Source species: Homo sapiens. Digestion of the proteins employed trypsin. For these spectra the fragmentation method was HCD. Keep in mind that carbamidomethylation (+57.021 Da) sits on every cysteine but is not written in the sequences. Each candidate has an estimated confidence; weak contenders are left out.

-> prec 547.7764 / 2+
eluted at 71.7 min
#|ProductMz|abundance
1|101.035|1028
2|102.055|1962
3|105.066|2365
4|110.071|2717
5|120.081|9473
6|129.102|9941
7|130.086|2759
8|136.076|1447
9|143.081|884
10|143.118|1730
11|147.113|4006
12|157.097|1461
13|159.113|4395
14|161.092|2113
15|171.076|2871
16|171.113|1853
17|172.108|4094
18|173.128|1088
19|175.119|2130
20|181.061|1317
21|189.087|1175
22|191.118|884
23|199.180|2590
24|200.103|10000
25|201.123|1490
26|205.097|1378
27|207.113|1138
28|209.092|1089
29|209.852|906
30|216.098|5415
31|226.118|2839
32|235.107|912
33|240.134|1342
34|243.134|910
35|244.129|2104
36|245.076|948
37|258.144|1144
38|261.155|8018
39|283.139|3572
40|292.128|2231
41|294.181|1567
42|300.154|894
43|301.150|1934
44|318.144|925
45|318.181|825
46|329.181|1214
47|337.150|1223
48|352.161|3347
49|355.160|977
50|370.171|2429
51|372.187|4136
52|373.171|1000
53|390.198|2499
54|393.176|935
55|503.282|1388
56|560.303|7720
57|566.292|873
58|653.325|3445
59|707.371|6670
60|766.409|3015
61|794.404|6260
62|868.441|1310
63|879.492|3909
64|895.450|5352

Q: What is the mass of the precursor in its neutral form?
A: 1093.538 Da, calculated as (m/z − 1.00728) × 2.

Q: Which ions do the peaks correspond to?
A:
  147.11 y1 +K
  261.16 y2 +N
  390.20 y3 +E
  503.28 y4 +L
  560.30 y5 +G
  707.37 y6 +F
  794.40 y7 +S
  895.45 y8 +T
  101.04 b1 +[Carbamyl]-G
  200.10 b2 +V
  301.15 b3 +T
  129.10 y1-H2O
  130.09 y1-NH3
  244.13 y2-NH3
  372.19 y3-H2O
  373.17 y3-NH3
  283.14 b3-H2O
  370.17 b4-H2O
  172.11 a2
  143.12 int. GL-CO
  161.09 int. TS-CO
  171.08 int. TS-H2O
  171.11 int. GL
  173.13 int. VT-CO
  189.09 int. TS
  201.12 int. VT
  205.10 int. FG
  207.11 int. SF-CO
  235.11 int. SF
  243.13 int. LE
  292.13 int. SFG
  300.15 int. GLE
  318.18 int. FGL
  393.18 int. TSFG
  102.06 E immonium
  120.08 F immonium

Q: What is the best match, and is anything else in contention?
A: [Carbamyl]-GVTSFGLENK (almost certain, 99%)

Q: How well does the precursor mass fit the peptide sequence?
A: Error -2.0 ppm vs. calculated m/z 547.7775.

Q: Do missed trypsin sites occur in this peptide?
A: Zero.